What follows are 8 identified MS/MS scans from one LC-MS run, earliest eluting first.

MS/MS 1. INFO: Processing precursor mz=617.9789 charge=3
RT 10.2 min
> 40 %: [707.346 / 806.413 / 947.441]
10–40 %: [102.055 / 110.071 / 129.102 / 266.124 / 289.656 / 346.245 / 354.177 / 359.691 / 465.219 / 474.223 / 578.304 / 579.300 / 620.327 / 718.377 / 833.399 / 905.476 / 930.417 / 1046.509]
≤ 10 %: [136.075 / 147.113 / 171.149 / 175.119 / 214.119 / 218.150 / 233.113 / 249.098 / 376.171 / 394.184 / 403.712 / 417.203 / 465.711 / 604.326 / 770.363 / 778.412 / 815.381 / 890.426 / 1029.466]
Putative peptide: HQQALEVVNN[+0.9840]NEEKAK - probable
Monoisotopic mass: 1850.9123 Da | Mass error: +1.4 ppm
What each peak is: E immonium = 102.06, H immonium = 110.07, y1-18 = 129.10, y1 = 147.11, VN internal = 214.12, y2 = 218.15, b4^2 = 233.11, b2-17 = 249.10, b2 = 266.12, b5^2 = 289.66, y3 = 346.25, b6^2 = 354.18, y6^2 = 359.69, b3-18 = 376.17, b3 = 394.18, b7^2 = 403.71, y7^2 = 417.20, b4 = 465.22, y8-17^2 = 465.71, y8^2 = 474.22, b5 = 578.30, y5 = 604.33, b6 = 707.35, y6 = 718.38, b7 = 806.41, y7-18 = 815.38, y7 = 833.40, b8 = 905.48, y8-17 = 930.42, y8 = 947.44, y9 = 1046.51

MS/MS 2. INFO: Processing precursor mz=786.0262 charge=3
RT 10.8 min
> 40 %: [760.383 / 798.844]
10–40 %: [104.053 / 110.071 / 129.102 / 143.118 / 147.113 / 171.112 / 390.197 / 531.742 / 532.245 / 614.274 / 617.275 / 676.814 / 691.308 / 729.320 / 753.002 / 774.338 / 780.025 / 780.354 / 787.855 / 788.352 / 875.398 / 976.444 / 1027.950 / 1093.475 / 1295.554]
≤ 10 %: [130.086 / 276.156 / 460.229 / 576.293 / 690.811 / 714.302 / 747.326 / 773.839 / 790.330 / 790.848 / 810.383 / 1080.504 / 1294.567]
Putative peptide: VAMNKEHHN[+0.9840]GNFTDPSSVNEK - probable
Monoisotopic mass: 2355.0550 Da | Mass error: +0.8 ppm
What each peak is: M immonium = 104.05, H immonium = 110.07, y1-18 = 129.10, y1-17 = 130.09, a2 = 143.12, y1 = 147.11, b2 = 171.11, y2 = 276.16, y3 = 390.20, b9^2 = 531.74, y5 = 576.29, PSSVNE internal = 614.27, b11^2 = 617.28, b12^2 = 690.81, b12^2 isotope = 691.31, y19^3 = 729.32, y20^3 = 753.00, y7 = 760.38, y14^2 = 773.84, y14^2 isotope = 774.34, precursor-18^3 = 780.03, precursor-17^3 = 780.35, b14-17^2 = 790.33, b14^2 = 798.84, b7 = 810.38, y8 = 875.40, y9 = 976.44, y18^2 = 1027.95, y19^2 = 1093.48, y12 = 1294.57

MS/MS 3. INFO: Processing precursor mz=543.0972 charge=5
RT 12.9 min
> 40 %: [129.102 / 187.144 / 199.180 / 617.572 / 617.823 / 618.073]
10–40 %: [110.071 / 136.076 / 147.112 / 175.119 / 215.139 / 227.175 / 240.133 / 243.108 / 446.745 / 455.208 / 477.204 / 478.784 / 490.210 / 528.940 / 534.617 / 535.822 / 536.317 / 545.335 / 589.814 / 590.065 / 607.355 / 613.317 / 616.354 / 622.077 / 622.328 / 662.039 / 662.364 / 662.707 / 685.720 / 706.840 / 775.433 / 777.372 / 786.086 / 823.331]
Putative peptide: LLEGEDAHLTQYKKEPVTTRQVR - probable
Monoisotopic mass: 2710.4402 Da | Mass error: +3.5 ppm
What each peak is: H immonium = 110.07, Y immonium = 136.08, y1 = 175.12, a2 = 199.18, b2 = 227.18, y8^2 = 478.78, y10^2 = 607.36, y15^3 = 616.35, y16^3 = 662.04, y17^3 = 685.72, y20^3 = 786.09

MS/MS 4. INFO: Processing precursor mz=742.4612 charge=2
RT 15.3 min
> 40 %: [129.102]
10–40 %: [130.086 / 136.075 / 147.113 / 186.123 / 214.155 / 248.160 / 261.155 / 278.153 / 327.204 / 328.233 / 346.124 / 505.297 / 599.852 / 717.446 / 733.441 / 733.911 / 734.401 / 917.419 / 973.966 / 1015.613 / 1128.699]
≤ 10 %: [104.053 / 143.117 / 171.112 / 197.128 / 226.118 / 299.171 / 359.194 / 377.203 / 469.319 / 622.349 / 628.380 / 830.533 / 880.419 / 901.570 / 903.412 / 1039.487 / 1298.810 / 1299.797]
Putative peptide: GKGLLNAIVIKETK - probable
Monoisotopic mass: 1482.9134 Da | Mass error: -3.7 ppm
What each peak is: y1-18 = 129.10, y1-17 = 130.09, y1 = 147.11, b2 = 186.12, b3-17 = 226.12, y2 = 248.16, LNA internal = 299.17, y3-18 = 359.19, y3 = 377.20, y4 = 505.30, y6 = 717.45, y7 = 830.53, y8 = 901.57, y9 = 1015.61, y10 = 1128.70, y12 = 1298.81

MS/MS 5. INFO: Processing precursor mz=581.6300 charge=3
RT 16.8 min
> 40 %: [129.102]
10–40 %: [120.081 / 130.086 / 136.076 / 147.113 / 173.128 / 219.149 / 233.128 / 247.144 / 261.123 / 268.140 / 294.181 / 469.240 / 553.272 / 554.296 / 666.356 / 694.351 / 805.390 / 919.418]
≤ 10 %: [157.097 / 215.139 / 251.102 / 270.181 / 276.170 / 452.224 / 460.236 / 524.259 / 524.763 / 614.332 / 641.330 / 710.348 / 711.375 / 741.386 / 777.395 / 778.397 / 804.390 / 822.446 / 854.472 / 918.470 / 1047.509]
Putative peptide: Q[+0.9840]RPAEIKDYSPYFK - probable
Monoisotopic mass: 1741.8675 Da | Mass error: +0.4 ppm
What each peak is: F immonium = 120.08, y1-18 = 129.10, y1-17 = 130.09, Y immonium = 136.08, y1 = 147.11, PY-28 internal = 233.13, YS internal = 251.10, PY internal = 261.12, b2-18 = 268.14, y2-18 = 276.17, y2 = 294.18, y8^2 = 524.26, y8^2 isotope = 524.76, y4 = 554.30, y5 = 641.33, y6 = 804.39, y7 = 919.42, y8 = 1047.51

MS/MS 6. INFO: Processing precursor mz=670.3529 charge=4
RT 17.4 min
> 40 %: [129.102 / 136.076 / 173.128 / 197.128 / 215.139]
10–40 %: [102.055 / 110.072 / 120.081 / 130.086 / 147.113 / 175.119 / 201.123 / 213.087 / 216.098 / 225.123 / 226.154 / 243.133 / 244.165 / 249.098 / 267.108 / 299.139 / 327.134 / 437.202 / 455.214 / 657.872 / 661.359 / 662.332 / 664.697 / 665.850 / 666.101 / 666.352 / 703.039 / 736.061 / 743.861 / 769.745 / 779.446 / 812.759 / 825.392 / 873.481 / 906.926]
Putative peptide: ELETVDFKDKLEETKGQINNSIK - probable
Monoisotopic mass: 2677.3810 Da | Mass error: +0.5 ppm
What each peak is: a1 = 102.06, F immonium = 120.08, y1-18 = 129.10, y1-17 = 130.09, y1 = 147.11, a2 = 215.14, b2-18 = 225.12, b2 = 243.13, b4-18 = 455.21, y17^3 = 664.70, precursor-18^4 = 665.85, precursor-17^4 = 666.10, precursor-17^4 isotope = 666.35, y18^3 = 703.04, y19^3 = 736.06, y20^3 = 769.75, y21^3 = 812.76, y8 = 873.48

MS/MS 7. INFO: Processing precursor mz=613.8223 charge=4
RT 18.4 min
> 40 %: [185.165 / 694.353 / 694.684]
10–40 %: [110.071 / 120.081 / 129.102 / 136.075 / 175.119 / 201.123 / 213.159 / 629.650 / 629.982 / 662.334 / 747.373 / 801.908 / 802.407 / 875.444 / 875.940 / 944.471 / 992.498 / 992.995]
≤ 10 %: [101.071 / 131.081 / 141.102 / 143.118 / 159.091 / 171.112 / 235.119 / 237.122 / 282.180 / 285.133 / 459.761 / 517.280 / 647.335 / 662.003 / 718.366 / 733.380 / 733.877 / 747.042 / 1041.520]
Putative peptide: VLSAPPHFHFGQTN[+0.9840]RTPEFLR - probable; or VLSAPPHFHFGQ[+0.9840]TNRTPEFLR - outside chance
Monoisotopic mass: 2451.2448 Da | Mass error: +6.2 ppm
What each peak is (best match): Q immonium = 101.07, H immonium = 110.07, F immonium = 120.08, y1 = 175.12, a2 = 185.17, LS internal = 201.12, b2 = 213.16, PH internal = 235.12, b3-18 = 282.18, HF internal = 285.13, y7^2 = 459.76, y8^2 = 517.28, y15^3 = 629.98, y16^3 = 662.33, y17^3 = 694.68, y18^3 = 718.37, y12^2 = 733.88, y19^3 = 747.37, y13^2 = 802.41, y14^2 = 875.94, y15^2 = 944.47, y16^2 = 993.00, y17^2 = 1041.52

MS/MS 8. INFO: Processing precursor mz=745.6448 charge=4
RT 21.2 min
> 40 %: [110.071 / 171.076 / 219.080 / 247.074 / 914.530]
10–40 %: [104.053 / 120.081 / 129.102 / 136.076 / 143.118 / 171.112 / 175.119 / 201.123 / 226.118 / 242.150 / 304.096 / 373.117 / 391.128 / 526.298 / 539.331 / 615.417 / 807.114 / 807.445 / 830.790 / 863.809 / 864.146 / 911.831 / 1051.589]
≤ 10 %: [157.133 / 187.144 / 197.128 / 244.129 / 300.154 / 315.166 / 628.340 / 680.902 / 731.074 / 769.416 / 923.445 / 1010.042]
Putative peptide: DMGSVALDAGTAKDSLSPVLHPSDLILTR - probable
Monoisotopic mass: 2978.5383 Da | Mass error: +4.0 ppm
What each peak is: M immonium = 104.05, H immonium = 110.07, VA-28 internal = 143.12, VA internal = 171.11, y1 = 175.12, PV internal = 197.13, SL internal = 201.12, a2 = 219.08, KD internal = 244.13, b2 = 247.07, ALD internal = 300.15, b3 = 304.10, AKD internal = 315.17, b4-18 = 373.12, b4 = 391.13, y9^2 = 526.30, y5 = 615.42, y12^2 = 680.90, y21^3 = 731.07, y22^3 = 769.42, y23^3 = 807.11, y23^3 isotope = 807.45, y24^3 = 830.79, y25^3 = 863.81, y25^3 isotope = 864.15, y27^3 = 911.83, y8 = 914.53, y9 = 1051.59

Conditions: Source species: Homo sapiens. The protease used was trypsin. Method used for fragmentation: HCD.